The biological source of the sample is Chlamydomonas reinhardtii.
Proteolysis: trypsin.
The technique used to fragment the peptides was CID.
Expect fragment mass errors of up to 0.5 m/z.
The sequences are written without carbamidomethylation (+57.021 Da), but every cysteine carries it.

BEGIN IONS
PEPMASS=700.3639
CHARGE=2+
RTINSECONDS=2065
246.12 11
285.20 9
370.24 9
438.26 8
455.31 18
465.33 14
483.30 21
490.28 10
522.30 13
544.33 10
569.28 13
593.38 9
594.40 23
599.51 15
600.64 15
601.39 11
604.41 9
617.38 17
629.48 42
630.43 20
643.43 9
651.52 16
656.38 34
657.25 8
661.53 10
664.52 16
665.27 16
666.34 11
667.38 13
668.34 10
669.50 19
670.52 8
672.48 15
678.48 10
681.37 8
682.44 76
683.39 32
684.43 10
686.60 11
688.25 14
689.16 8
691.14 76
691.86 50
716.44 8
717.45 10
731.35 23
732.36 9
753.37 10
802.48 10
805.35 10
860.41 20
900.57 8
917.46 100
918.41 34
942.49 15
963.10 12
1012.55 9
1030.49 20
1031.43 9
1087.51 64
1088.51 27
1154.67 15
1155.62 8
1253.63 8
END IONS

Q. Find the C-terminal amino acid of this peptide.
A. Lysine (K)

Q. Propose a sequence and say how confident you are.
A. AAGLGLGENGGDAGLK - 0.99

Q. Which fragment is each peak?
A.
a4	285.20
b5	370.24
a6	455.31
b6-H2O	465.33
b6	483.30
b7-H2O	522.30
y12++	544.33
y7	617.38
y14++	629.48
b8	669.50
b8 isotope	670.52
prec-H2O++	691.14
y8	731.35
y8 isotope	732.36
y9	860.41
y10	917.46
y10 isotope	918.41
b12 or y11-H2O	1012.55
y11	1030.49
y11 isotope	1031.43
y12	1087.51
y12 isotope	1088.51
b15	1253.63